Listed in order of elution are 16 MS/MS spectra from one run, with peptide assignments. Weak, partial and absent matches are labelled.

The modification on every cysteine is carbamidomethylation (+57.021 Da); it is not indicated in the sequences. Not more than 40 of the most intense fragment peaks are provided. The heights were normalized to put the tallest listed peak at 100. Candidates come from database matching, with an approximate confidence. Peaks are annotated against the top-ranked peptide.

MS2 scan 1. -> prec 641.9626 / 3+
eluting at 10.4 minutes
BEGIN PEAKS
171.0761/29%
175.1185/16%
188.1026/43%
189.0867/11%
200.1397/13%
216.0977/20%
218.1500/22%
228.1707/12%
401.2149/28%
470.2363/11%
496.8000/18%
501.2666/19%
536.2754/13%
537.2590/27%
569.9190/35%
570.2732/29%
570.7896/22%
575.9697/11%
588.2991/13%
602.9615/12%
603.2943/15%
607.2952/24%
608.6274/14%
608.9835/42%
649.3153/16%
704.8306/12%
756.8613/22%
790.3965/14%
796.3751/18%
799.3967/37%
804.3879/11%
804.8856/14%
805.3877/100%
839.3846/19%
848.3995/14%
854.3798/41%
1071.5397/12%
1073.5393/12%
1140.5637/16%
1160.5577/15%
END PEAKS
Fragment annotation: {"496.8000": "y10²⁺", "189.0867": "b2 +TS", "171.0761": "b2-H2O"}
Peptide: TSEDTSSGS(ph)PPKKSPGGPK
Confidence: 30%
Other candidates: TSEDTSSGSPPKKS(ph)PGGPK - 10%; TSEDTS(ph)SGSPPKKSPGGPK - 5%
Precursor neutral mass: 1922.866 Da

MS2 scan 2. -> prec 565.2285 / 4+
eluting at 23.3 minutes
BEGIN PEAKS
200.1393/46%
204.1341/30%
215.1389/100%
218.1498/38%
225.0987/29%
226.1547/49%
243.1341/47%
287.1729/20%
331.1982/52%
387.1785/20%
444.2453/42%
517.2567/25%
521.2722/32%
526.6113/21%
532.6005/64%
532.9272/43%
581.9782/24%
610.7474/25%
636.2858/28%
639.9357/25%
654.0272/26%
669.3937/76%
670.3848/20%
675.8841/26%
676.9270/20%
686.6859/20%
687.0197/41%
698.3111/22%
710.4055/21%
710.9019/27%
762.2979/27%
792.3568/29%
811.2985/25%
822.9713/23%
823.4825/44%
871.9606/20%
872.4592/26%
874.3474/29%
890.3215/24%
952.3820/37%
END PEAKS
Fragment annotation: {"331.1982": "y3 +PSK", "890.3215": "y8", "811.2985": "y14²⁺", "243.1341": "b2 +LE", "792.3568": "y8-H3PO4", "952.3820": "y9-H3PO4", "610.7474": "y11-H3PO4²⁺", "762.2979": "y14-H3PO4²⁺", "874.3474": "y16-H3PO4²⁺", "215.1389": "a2"}
Peptide: LEAVSHTSDMHCGYGDS(ph)PSK
Confidence: 90%
Other candidates: none
Precursor neutral mass: 2256.885 Da
Residues whose order the peaks leave open: L1-E2, A3-H6, T7-C12, G13-S17, P18-K20

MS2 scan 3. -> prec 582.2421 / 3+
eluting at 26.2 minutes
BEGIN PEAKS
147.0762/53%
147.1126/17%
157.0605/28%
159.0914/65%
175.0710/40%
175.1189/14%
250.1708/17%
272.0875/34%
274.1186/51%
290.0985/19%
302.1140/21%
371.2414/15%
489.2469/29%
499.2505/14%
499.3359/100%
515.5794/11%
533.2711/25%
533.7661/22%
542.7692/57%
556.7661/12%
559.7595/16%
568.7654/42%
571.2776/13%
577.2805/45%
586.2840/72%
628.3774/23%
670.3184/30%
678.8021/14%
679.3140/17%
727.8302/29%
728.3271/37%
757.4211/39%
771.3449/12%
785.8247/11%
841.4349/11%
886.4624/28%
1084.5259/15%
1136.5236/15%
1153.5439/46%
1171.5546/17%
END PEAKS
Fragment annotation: {"147.1126": "y1 +K", "499.3359": "y4 +PVR", "250.1708": "y4²⁺", "628.3774": "y5 +E", "757.4211": "y6 +E", "886.4624": "y7 +E", "785.8247": "y12²⁺", "175.0710": "b2 +SS", "290.0985": "b3 +D", "499.2505": "y8-H2O²⁺", "1084.5259": "y9-H3PO4", "542.7692": "y9-H3PO4²⁺", "1171.5546": "y10-H3PO4", "586.2840": "y10-H3PO4²⁺", "157.0605": "b2-H2O", "272.0875": "b3-H2O", "147.0762": "a2", "274.1186": "int WS", "302.1140": "int DW", "159.0914": "immonium W"}
Peptide: SSDWSS(ph)EEEEPVRK
Confidence: 98%
Other candidates: none
Precursor neutral mass: 1743.704 Da
Residues whose order the peaks leave open: W4-E7, P11-R13

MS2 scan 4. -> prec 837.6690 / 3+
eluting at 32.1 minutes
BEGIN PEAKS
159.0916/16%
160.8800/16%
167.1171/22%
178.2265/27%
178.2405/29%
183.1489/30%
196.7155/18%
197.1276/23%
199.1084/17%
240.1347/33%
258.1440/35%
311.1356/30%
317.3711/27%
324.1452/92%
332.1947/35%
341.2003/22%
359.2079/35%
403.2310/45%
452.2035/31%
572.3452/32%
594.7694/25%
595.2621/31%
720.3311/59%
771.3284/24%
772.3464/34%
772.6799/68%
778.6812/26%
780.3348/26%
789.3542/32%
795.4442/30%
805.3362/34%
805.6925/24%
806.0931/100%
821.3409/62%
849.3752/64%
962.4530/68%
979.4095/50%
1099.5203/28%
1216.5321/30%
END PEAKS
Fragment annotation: {"332.1947": "y3 +GQK", "403.2310": "y4 +A", "720.3311": "y7 +GME", "849.3752": "y8 +E", "962.4530": "y9 +L", "1099.5203": "y10 +H", "359.2079": "b3 +KMV", "258.1440": "y2-NH3", "341.2003": "b3-H2O"}
Peptide: KMVSSEGS(ph)TES(ph)EHLEGMEAGQK
Confidence: 15%
Other candidates: KMVSSEGST(ph)ES(ph)EHLEGMEAGQK - 10%; KMVSS(ph)EGSTES(ph)EHLEGMEAGQK - 10%; KMVSS(ph)EGS(ph)TESEHLEGMEAGQK - 10%
Precursor neutral mass: 2509.985 Da

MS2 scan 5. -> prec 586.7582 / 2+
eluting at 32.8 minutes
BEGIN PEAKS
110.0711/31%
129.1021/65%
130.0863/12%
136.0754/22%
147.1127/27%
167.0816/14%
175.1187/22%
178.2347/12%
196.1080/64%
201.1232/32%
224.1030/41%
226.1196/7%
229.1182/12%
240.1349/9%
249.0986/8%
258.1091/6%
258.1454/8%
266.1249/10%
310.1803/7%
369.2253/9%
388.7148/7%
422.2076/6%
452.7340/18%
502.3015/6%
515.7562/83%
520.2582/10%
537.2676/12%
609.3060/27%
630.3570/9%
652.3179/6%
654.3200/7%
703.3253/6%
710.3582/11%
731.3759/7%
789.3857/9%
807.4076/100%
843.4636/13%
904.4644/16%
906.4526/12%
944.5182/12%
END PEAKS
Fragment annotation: {"147.1127": "y1 +K", "310.1803": "y2 +Y", "609.3060": "y5 +PAM", "710.3582": "y6 +T", "807.4076": "y7 +P", "904.4644": "y8 +P", "452.7340": "y8²⁺", "129.1021": "y1-H2O", "130.0863": "y1-NH3", "789.3857": "y7-H2O", "136.0754": "immonium Y"}
Peptide: TS(ph)PPTPAMYK
Confidence: 85%
Other candidates: T(ph)SPPTPAMYK - 10%
Precursor neutral mass: 1171.502 Da
Residues whose order the peaks leave open: T1-S2, P6-M8

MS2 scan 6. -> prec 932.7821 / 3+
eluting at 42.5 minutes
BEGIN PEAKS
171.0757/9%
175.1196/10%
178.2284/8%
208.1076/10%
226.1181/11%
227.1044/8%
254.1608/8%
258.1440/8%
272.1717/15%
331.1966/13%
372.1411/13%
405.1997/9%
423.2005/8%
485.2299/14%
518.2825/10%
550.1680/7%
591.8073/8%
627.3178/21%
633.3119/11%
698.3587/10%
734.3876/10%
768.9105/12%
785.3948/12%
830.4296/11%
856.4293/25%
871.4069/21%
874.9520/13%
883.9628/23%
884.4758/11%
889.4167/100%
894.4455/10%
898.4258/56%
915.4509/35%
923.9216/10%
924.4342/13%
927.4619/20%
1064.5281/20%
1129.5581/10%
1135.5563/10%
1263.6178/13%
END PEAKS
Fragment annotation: {"175.1196": "y1 +R", "272.1717": "y2 +P", "627.3178": "y6", "698.3587": "y7 +A", "785.3948": "y8 +S", "856.4293": "y9 +A", "927.4619": "y10 +A", "1064.5281": "y11 +H", "1135.5563": "y12 +A", "1263.6178": "y13 +Q", "226.1181": "b2 +QP", "254.1608": "y2-H2O", "1129.5581": "y23-H3PO4²⁺", "208.1076": "b2-H2O", "423.2005": "b4-H2O"}
Peptide: QPSQPTTSQS(ph)LGQLQAHAASAPGSNPR
Confidence: 25%
Other candidates: QPSQPTTS(ph)QSLGQLQAHAASAPGSNPR - 20%; QPSQPT(ph)TSQSLGQLQAHAASAPGSNPR - 15%; QPS(ph)QPTTSQSLGQLQAHAASAPGSNPR - 15%
Precursor neutral mass: 2795.324 Da

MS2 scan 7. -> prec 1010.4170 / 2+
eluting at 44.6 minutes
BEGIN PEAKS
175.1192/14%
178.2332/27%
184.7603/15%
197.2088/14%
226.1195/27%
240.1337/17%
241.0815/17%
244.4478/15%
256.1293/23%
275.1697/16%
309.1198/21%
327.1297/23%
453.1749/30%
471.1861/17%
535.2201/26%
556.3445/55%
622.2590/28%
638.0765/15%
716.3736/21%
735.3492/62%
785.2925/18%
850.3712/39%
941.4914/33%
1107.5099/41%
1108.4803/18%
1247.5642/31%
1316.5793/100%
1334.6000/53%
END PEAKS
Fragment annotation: {"175.1192": "y1 +R", "535.2201": "y4 +EAC", "622.2590": "y5 +S", "735.3492": "y6 +L", "850.3712": "y7 +D", "1107.5099": "y10 +GSL", "1247.5642": "y12-H3PO4", "1334.6000": "y13-H3PO4", "327.1297": "b3-H2O", "471.1861": "b5-H2O"}
Peptide: ESQGSVSS(ph)AGSLDLSEACR
Confidence: 80%
Other candidates: ESQGSVS(ph)SAGSLDLSEACR - 5%
Precursor neutral mass: 2018.819 Da

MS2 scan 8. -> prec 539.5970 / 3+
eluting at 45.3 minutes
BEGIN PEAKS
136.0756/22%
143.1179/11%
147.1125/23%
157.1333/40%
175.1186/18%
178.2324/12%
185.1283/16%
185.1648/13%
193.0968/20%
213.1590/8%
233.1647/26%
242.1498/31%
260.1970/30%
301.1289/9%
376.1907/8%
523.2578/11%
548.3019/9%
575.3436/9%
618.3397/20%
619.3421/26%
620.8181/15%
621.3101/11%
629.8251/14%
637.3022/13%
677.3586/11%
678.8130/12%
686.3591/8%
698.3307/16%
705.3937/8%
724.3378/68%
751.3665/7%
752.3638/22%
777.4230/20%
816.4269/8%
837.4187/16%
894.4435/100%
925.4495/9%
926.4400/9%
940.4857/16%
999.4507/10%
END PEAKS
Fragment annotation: {"147.1125": "y1 +K", "260.1970": "y2 +I", "575.3436": "y5 +SLD", "999.4507": "y8 +S(ph)QE", "678.8130": "y11²⁺ +NRS", "618.3397": "b5", "629.8251": "y11-H3PO4²⁺", "233.1647": "a2"}
Peptide: FLNRSS(ph)QESLDIK
Confidence: 65%
Other candidates: FLNRS(ph)SQESLDIK - 15%; FLNRSSQES(ph)LDIK - 10%
Precursor neutral mass: 1615.769 Da

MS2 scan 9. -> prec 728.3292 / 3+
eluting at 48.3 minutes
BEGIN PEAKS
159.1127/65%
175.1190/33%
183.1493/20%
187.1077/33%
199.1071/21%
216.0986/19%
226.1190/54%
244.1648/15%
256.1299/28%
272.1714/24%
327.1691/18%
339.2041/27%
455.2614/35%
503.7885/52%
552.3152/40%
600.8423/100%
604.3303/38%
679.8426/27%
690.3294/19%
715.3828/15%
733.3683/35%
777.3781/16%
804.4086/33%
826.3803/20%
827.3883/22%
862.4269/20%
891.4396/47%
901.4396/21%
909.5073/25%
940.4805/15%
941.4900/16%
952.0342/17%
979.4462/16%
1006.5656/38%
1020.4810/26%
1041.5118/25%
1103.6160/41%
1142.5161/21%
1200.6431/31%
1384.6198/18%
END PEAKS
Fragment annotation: {"604.3303": "y6", "733.3683": "y7 +E", "804.4086": "y8 +A", "891.4396": "y9 +S", "1020.4810": "y10 +E", "187.1077": "b2 +SV", "256.1299": "b3-H2O", "327.1691": "b4-H2O", "159.1127": "a2", "339.2041": "int PQI"}
Peptide: SVSAPQISS(ph)PEESAEGADTIK
Confidence: 55%
Other candidates: SVSAPQIS(ph)SPEESAEGADTIK - 15%; SVS(ph)APQISSPEESAEGADTIK - 15%
Precursor neutral mass: 2181.966 Da

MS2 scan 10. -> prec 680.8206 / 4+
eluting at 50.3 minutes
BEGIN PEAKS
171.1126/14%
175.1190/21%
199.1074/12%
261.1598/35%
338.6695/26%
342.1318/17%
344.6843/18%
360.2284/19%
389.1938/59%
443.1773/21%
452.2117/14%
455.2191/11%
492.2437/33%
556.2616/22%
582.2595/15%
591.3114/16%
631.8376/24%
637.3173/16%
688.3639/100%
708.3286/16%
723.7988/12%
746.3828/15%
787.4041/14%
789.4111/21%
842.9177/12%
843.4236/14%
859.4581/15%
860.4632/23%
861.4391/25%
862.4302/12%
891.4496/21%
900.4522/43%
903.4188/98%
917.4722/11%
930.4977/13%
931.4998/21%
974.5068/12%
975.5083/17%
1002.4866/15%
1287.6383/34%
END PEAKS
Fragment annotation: {"175.1190": "y1 +R", "492.2437": "y4 +TSE", "591.3114": "y5 +V", "688.3639": "y6 +P", "344.6843": "y6²⁺", "789.4111": "y7 +T", "917.4722": "y8 +Q", "1287.6383": "y11 +PCL", "787.4041": "y14²⁺ +GTK", "900.4522": "y16²⁺ +PE", "199.1074": "b2 +TP", "443.1773": "b4 +ED", "556.2616": "b5 +I", "842.9177": "y15-H2O²⁺", "891.4496": "y16-H2O²⁺", "171.1126": "a2", "342.1318": "int PED", "843.4236": "y15-H2O²⁺ isotope"}
Peptide: TPEDIST(ph)PPEGTKPCLQTPVTSER
Confidence: 70%
Other candidates: TPEDIS(ph)TPPEGTKPCLQTPVTSER - 20%; TPEDISTPPEGT(ph)KPCLQTPVTSER - 5%
Precursor neutral mass: 2719.253 Da

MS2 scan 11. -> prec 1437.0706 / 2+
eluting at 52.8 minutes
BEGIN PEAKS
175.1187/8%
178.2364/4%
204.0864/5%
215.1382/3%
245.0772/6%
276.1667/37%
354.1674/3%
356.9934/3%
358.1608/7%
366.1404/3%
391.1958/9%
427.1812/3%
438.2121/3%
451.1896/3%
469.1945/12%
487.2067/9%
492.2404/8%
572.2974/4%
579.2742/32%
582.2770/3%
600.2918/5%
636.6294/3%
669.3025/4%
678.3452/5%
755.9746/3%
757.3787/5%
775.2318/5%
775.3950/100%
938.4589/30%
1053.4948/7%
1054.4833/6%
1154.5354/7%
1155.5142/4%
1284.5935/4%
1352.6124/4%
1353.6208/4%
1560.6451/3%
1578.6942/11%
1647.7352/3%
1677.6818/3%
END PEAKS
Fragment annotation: {"175.1187": "y1 +R", "276.1667": "y2 +T", "391.1958": "y3 +D", "492.2404": "y4 +T", "579.2742": "y5 +S", "678.3452": "y6 +V", "775.3950": "y7 +P", "938.4589": "y8 +Y", "1053.4948": "y9 +D", "1154.5354": "y10 +T", "487.2067": "b4", "600.2918": "b5 +L", "757.3787": "y7-H2O", "1352.6124": "y12-H3PO4", "1578.6942": "y14-H3PO4", "354.1674": "b3-H2O", "469.1945": "b4-H2O", "582.2770": "b5-H2O", "669.3025": "b6-H2O", "215.1382": "a2", "572.2974": "a5", "245.0772": "int ED", "358.1608": "int IED", "1353.6208": "y12-H3PO4 isotope"}
Peptide: EIEDLSQSQS(ph)PES(ph)ETDYPVSTDTR
Confidence: 60%
Other candidates: EIEDLSQS(ph)QSPES(ph)ETDYPVSTDTR - 20%; EIEDLS(ph)QSQSPES(ph)ETDYPVSTDTR - 10%
Precursor neutral mass: 2872.127 Da

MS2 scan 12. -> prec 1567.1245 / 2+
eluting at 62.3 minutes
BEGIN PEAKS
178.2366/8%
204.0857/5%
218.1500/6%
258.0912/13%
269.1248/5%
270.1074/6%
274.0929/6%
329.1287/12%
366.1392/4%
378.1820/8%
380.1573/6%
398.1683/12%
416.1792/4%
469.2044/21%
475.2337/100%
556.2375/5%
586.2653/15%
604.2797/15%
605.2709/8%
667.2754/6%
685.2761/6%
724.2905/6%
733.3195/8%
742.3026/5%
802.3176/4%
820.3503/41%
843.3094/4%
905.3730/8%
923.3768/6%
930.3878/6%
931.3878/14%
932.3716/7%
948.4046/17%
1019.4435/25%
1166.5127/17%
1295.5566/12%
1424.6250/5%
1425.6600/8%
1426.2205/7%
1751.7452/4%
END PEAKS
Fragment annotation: {"218.1500": "y2 +AK", "378.1820": "y3 +C", "475.2337": "y4 +P", "604.2797": "y5 +E", "733.3195": "y6 +E", "820.3503": "y7 +S", "948.4046": "y8 +Q", "1019.4435": "y9 +A", "1166.5127": "y10 +F", "1295.5566": "y11 +E", "416.1792": "b4", "923.3768": "b9", "586.2653": "y5-H2O", "930.3878": "y8-H2O", "931.3878": "y8-NH3", "270.1074": "b3-H2O", "398.1683": "b4-H2O", "469.2044": "b5-H2O", "556.2375": "b6-H2O", "685.2761": "b7-H2O", "742.3026": "b8-H2O", "905.3730": "b9-H2O", "258.0912": "int PC", "329.1287": "int PCA"}
Peptide: EGTQASEGYFSQS(ph)QEEEFAQSEEPCAK
Confidence: 60%
Other candidates: EGTQASEGYFS(ph)QSQEEEFAQSEEPCAK - 40%
Precursor neutral mass: 3132.234 Da

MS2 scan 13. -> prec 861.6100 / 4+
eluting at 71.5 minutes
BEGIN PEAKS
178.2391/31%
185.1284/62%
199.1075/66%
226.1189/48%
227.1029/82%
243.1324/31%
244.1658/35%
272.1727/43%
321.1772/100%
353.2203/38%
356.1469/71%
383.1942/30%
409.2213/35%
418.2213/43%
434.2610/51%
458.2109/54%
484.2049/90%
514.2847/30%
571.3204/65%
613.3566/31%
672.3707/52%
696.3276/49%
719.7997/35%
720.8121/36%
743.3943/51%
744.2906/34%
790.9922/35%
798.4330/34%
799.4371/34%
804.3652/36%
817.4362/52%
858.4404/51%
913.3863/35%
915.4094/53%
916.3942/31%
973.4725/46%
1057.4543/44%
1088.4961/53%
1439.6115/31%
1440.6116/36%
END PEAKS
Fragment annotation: {"321.1772": "y3 +SSK", "434.2610": "y4 +L", "571.3204": "y5 +H", "672.3707": "y6 +T", "858.4404": "y7 +W", "973.4725": "y8 +D", "1088.4961": "y9 +D", "185.1284": "b2 +IA", "514.2847": "b5 +LES", "613.3566": "b6 +V", "798.4330": "b8 +GQ", "356.1469": "int PEE", "484.2049": "int QPEE", "744.2906": "int PEEQME", "799.4371": "b8 isotope"}
Peptide: IALESVGQPEEQMES(ph)GNCSGGDDDWTHLSSK
Confidence: 55%
Other candidates: IALESVGQPEEQMESGNCS(ph)GGDDDWTHLSSK - 35%
Precursor neutral mass: 3442.411 Da

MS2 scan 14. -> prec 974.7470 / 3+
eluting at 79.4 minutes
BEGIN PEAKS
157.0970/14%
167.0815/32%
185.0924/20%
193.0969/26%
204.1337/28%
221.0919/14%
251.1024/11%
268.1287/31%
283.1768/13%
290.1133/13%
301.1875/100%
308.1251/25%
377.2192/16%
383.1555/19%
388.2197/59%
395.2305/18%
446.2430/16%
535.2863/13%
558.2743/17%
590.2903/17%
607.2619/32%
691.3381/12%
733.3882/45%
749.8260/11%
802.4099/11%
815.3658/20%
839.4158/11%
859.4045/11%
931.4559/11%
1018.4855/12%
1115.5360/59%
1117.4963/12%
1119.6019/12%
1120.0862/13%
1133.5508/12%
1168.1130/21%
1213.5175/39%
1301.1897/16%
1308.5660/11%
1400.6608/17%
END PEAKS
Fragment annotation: {"204.1337": "y2 +GK", "301.1875": "y3 +P", "388.2197": "y4 +S", "535.2863": "y5 +F", "733.3882": "y7 +PT", "1213.5175": "y11", "607.2619": "y11²⁺", "749.8260": "y14²⁺ +PST", "221.0919": "b2 +GY", "308.1251": "b3 +S", "283.1768": "y3-H2O", "802.4099": "y8-H3PO4", "931.4559": "y9-H3PO4", "1018.4855": "y10-H3PO4", "1115.5360": "y11-H3PO4", "558.2743": "y11-H3PO4²⁺", "1400.6608": "y14-H3PO4", "290.1133": "b3-H2O", "193.0969": "a2", "157.0970": "int SP-CO", "167.0815": "int SP-H2O", "185.0924": "int SP", "251.1024": "int YS", "395.2305": "int PPLS"}
Peptide: GYSYFTGSS(ph)PPLSPSTPSES(ph)PTFSPGK
Confidence: 35%
Other candidates: GYSYFTGSSPPLS(ph)PSTPSES(ph)PTFSPGK - 25%; GYSYFTGS(ph)SPPLSPSTPSES(ph)PTFSPGK - 10%; GYSYFT(ph)GSSPPLSPSTPSES(ph)PTFSPGK - 10%
Precursor neutral mass: 2921.219 Da

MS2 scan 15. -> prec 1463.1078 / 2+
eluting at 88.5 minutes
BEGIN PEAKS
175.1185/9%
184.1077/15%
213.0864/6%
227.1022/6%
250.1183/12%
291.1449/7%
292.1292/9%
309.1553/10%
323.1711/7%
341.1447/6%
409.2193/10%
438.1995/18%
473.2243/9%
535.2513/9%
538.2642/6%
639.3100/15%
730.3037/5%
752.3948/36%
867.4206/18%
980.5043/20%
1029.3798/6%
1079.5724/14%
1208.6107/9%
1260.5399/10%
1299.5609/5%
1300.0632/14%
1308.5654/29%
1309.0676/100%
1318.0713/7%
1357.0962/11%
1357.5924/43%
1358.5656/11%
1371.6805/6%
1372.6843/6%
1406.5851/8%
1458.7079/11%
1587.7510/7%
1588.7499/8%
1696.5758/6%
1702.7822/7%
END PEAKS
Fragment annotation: {"175.1185": "y1 +R", "409.2193": "y3 +YA", "538.2642": "y4 +E", "639.3100": "y5 +T", "752.3948": "y6 +L", "867.4206": "y7 +D", "980.5043": "y8 +L", "1079.5724": "y9 +V", "1208.6107": "y10 +E", "1371.6805": "y11 +Y", "1458.7079": "y12 +S", "1587.7510": "y13 +E", "1702.7822": "y14 +D", "309.1553": "b3 +NPP", "1308.5654": "y22-H3PO4²⁺", "1357.0962": "y23-H3PO4²⁺", "291.1449": "b3-H2O", "292.1292": "b3-NH3", "184.1077": "a2", "323.1711": "int PPQ", "341.1447": "int PQD", "438.1995": "int PPQD", "535.2513": "int PPPQD", "730.3037": "int PPQDYE", "1372.6843": "y11 isotope", "1588.7499": "y13 isotope"}
Peptide: NPPPQDYES(ph)DDESYEVLDLTEYAR
Confidence: 98%
Other candidates: none
Precursor neutral mass: 2924.201 Da
Residues whose order the peaks leave open: N1-P3, P4-D10, Y22-A23

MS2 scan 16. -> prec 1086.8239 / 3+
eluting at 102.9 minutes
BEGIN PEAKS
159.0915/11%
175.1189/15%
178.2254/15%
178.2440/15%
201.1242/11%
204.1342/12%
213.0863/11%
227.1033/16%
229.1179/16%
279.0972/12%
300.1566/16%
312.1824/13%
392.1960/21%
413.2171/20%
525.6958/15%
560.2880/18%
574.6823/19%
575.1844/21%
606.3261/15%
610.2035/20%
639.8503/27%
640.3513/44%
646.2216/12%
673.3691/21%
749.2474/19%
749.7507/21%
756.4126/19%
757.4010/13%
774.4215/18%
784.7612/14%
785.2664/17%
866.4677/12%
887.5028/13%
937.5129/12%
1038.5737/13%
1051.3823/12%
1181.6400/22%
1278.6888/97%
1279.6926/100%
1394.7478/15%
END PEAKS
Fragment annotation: {"204.1342": "y2 +GK", "392.1960": "y4 +GM", "606.3261": "y6 +TI", "937.5129": "y9 +AFL", "1181.6400": "y11 +PF", "1278.6888": "y12 +P", "639.8503": "y12²⁺", "279.0972": "b2 +YD", "749.2474": "b14²⁺", "784.7612": "b15²⁺ +A", "300.1566": "int AVE", "413.2171": "int PPFA", "560.2880": "int PPFAF", "673.3691": "int PPFAFL", "749.7507": "b14²⁺ isotope", "785.2664": "b15²⁺ isotope", "1279.6926": "y12 isotope"}
Peptide: YDPDSGHDS(ph)GAEDAAVEALPPFAFLTIGMGK
Confidence: 45%
Other candidates: YDPDS(ph)GHDSGAEDAAVEALPPFAFLTIGMGK - 45%
Precursor neutral mass: 3257.450 Da

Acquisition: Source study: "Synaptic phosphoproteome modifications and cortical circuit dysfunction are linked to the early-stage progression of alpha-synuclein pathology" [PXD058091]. Organism of origin: Mus musculus. Mice were injected in the cortex or striatum with mouse alpha-synuclein preformed fibrils (PFFs) or monomeric alpha-synuclein as control to model early synucleinopathy. Phosphoproteomics of sensorimotor cortex homogenates 3 months post-injection compares PFF- versus monomer-injected animals for each injection site. Recorded for this sample: strain: C57; material: sensorimotor cortex homogenate; treatment: monomeric alpha-synuclein (control); time: 3 months post-injection; extract: phosphopeptide enrichment (PolyMAC). Proteolytic enzyme: trypsin. Fragmentation was carried out by HCD, with Orbitrap Fusion Lumos as the instrument.